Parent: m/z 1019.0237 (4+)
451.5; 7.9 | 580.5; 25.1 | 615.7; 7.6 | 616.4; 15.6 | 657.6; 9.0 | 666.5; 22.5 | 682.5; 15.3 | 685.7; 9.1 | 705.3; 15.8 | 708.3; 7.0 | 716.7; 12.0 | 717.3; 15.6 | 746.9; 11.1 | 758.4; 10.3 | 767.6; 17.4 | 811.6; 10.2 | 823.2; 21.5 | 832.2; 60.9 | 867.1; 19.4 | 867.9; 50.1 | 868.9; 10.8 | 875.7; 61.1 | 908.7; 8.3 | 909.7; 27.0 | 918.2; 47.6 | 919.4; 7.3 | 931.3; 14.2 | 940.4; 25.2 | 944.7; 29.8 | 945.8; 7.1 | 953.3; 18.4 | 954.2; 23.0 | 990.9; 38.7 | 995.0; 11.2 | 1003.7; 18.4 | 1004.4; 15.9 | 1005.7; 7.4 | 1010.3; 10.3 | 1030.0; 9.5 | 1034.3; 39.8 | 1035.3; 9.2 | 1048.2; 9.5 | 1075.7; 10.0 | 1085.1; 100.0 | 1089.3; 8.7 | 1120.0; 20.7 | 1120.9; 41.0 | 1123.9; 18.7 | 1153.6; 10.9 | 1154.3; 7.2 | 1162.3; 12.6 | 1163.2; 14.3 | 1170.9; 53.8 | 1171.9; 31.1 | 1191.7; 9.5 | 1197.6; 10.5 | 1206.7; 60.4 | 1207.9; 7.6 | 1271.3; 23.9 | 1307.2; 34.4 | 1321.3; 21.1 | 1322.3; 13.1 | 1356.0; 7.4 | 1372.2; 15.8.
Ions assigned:
875.7 → y12^2
832.2 → b12^2
1170.9 → y18^2
867.9 → b13^2
918.2 → b14^2
1034.3 → y15^2
990.9 → y14^2
944.7 → b15-H2O^2
580.5 → b7^2
666.5 → b9^2
1321.3 → y21^2
1120.0 → y17^2 or y29^3
767.6 → b11^2
1004.4 → b16^2
705.3 → y4
682.5 → y8^2
995.0 → b16-H2O^2
1153.6 → b19-H2O^2
811.6 → y10^2
1089.3 → b18-H2O^2
615.7 → b8^2
1356.0 → b23^2
Best match: [TMT6plex]-K[TMT6plex]EGEGAEATTTEATATSTEGAEEGK[TMT6plex]EDVTEK[TMT6plex] (almost certain, 99%)
Chemical formula: C158[13C]16H286N38[15N]4O68; Precursor error: +0.6 ppm; Backbone bonds with an ion: 14 of 30; Protein match: protein-tyrosine-phosphatase (PAPYR_2310, A0ABQ8UQ43); Protein's organism: Paratrimastix pyriformis; Observed mass: 4072.066 Da; Stretches of unproven order: K1-E7, A15-T16, T18-E19, G20-A21, G24-D27, V28-K31

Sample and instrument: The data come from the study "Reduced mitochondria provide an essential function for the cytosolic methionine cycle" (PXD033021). Taxon: Paratrimastix pyriformis. Experimental condition: material: cells; tmt channels: differential centrifugation subcellular fractions (LOPIT). The proteins underwent trypsin digestion. MS/MS on Orbitrap Fusion, fragmentation by CID. Low-resolution MS/MS; allow 0.5 m/z on fragment masses.